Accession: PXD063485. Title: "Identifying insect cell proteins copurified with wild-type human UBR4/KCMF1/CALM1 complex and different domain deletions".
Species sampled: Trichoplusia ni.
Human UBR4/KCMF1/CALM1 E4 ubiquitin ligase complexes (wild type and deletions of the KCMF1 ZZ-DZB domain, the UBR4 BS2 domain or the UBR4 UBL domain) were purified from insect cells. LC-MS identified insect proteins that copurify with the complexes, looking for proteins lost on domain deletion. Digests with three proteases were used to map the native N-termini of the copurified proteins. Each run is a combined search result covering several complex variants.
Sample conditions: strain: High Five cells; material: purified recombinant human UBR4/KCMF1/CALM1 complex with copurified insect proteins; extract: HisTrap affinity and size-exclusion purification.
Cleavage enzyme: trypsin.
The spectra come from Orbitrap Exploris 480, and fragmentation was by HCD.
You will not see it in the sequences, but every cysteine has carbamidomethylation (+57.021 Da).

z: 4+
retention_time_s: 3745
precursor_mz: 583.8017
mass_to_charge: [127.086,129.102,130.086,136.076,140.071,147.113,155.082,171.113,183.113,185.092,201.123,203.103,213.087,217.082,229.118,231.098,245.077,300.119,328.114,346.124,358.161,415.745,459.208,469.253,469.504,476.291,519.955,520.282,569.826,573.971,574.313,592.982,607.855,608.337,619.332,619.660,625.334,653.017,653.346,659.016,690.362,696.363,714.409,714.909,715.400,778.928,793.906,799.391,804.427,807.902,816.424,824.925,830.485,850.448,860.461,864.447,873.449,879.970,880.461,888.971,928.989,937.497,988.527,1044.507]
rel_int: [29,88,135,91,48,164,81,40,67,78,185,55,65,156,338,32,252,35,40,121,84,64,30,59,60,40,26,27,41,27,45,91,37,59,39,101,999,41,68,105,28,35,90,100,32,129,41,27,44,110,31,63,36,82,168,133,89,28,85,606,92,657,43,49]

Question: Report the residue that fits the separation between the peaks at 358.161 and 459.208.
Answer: A difference of 101.047 is observed; it matches threonine (T), residue mass 101.048.

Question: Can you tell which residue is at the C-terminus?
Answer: Lysine [K].

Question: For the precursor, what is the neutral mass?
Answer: 2331.178 Da; that is (m/z − 1.00728) times 4.

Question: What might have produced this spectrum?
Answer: IDETPGYENVIRDSQRGAAIK 99%

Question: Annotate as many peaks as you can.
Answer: int PG-CO (127.086); y1-H2O (129.102); y1-NH3 (130.086); Imm-Y (136.076); y1 (147.113); int PG (155.082); a2 (201.123); int ET-CO (203.103); int ET-H2O (213.087); int DE-CO (217.082); b2 (229.118); int ET (231.098); int DE (245.077); int DET-H2O (328.114); int DET (346.124); b3 (358.161); y8²⁺ (415.745); b4 (459.208); y15³⁺ (573.971); y16³⁺ (592.982); y11²⁺ (607.855); y17³⁺ (625.334); y18³⁺ (659.016); y13²⁺ (714.409); y13²⁺ M+1 (714.909); y14²⁺ (778.928); y8 (830.485); y15²⁺ (860.461); y16-H2O²⁺ (879.970); y16-NH3²⁺ (880.461); y16²⁺ (888.971); y17-NH3²⁺ (928.989); y17²⁺ (937.497)

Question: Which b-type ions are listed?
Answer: b2, b3 and b4.

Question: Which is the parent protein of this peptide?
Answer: Cyclin-T-like (LOC113504303, A0A7E5WQB7), residues 574 to 594.

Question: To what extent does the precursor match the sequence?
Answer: The calculated m/z comes out at 583.8027, for an error of -1.8 ppm.